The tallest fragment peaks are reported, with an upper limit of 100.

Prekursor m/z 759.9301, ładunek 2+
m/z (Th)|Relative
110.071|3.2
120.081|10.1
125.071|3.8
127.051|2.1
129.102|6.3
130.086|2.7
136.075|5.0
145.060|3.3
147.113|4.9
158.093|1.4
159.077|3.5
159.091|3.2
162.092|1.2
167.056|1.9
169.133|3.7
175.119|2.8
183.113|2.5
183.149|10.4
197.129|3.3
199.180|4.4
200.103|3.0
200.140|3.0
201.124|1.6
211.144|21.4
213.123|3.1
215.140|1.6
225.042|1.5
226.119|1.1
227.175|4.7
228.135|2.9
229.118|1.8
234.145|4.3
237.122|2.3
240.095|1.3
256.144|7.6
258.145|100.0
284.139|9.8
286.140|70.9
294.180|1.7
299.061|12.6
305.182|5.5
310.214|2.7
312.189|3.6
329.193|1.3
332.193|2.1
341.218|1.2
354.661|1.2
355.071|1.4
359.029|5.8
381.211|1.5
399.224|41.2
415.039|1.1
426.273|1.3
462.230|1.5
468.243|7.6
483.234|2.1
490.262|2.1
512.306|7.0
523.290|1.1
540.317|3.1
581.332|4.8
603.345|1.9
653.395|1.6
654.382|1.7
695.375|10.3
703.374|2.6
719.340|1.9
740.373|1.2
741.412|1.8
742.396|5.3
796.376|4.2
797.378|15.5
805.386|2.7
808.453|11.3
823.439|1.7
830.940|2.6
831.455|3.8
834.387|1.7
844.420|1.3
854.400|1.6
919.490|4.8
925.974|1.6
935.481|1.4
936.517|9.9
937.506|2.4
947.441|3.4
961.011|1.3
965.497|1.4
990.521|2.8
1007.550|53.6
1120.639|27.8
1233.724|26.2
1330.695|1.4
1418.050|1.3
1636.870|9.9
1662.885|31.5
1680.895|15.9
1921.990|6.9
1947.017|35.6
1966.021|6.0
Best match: D[Carbamidomethyl]ILIAQLNLYASK
Reliability: tentative, 40%
Not ruled out: [Carbamidomethyl]-DILIAQLNLYASK [speculative, 30%]
The site of the modification is ambiguous.
Annotation for the first candidate:
  129.102 y1-H2O
  130.086 y1-NH3
  136.075 imm. Y
  145.060 a1
  147.113 y1
  159.077 internal-AS
  199.180 internal-IL-CO
  200.103 internal-AQ
  200.140 internal-LN-CO
  227.175 internal-IL
  228.135 internal-LN
  234.145 y2
  258.145 a2
  286.140 b2
  305.182 y3
  341.218 internal-LNL
  381.211 b3-H2O
  399.224 b3
  426.273 internal-LIAQ
  468.243 y4
  512.306 b4
  581.332 y5
  695.375 y6
  808.453 y7
  919.490 y8-NH3
  936.517 y8
  990.521 y9-NH3
  1007.550 y9
  1120.639 y10
  1233.724 y11

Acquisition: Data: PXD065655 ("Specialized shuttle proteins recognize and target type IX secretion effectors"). The sample derives from Flavobacterium johnsoniae. Sample conditions: strain: CJ1827 (streptomycin-resistant derivative of ATCC 17061); material: cell lysate; medium: Casitone Yeast Extract (CYE); extract: anti-GFP co-immunoprecipitation after DSSO cross-linking. Digestion: trypsin. Measured on Q Exactive Plus. The peak lists were processed by MaxQuant, which moves fragments of known charge to their 1+ m/z.